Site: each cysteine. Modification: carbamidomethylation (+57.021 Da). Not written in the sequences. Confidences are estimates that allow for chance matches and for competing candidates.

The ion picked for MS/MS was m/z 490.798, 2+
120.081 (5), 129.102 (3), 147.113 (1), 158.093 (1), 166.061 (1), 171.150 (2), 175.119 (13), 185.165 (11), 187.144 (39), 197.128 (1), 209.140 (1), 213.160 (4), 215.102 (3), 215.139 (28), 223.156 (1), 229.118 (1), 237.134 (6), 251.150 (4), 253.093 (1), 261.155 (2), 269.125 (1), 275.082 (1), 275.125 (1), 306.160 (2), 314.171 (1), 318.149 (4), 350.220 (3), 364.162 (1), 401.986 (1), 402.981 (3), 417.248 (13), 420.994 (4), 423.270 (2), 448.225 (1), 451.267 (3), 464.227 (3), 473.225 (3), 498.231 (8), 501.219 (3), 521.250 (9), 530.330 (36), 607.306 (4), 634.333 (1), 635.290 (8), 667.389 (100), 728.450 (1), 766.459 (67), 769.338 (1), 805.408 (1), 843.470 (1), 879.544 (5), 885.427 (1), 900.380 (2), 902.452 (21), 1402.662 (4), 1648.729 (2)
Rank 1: TLVHLLER (confidence 99%)
Modifications: none
Monoisotopic mass: 979.5815 Da
Matched intensity: 75%
Order not shown by the fragments: L6-E7
Fragment matches:
mz,ion
175.12,y1
417.25,y3
530.33,y4
667.39,y5
766.46,y6
879.54,y7
215.14,b2
451.27,b4
158.09,y1-NH3
197.13,b2-H2O
187.14,a2
423.27,a4
185.17,internal-LV-CO
209.14,internal-VH-CO
213.16,internal-LV
223.16,internal-HL-CO
237.13,internal-VH
251.15,internal-HL
350.22,internal-LVH

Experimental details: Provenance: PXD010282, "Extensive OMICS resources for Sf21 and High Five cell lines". Organisms in this study: Spodoptera frugiperda and Trichoplusia ni. Conditions of this sample: strain: High Five; material: cells; extract: tryptic peptides, high pH reversed-phase prefractionated; method: MaxQuant Andromeda peak list, HCD FTMS. Cleaved with trypsin. Peaks come from MaxQuant's processed lists, in which most multiply charged fragments are given as 1+.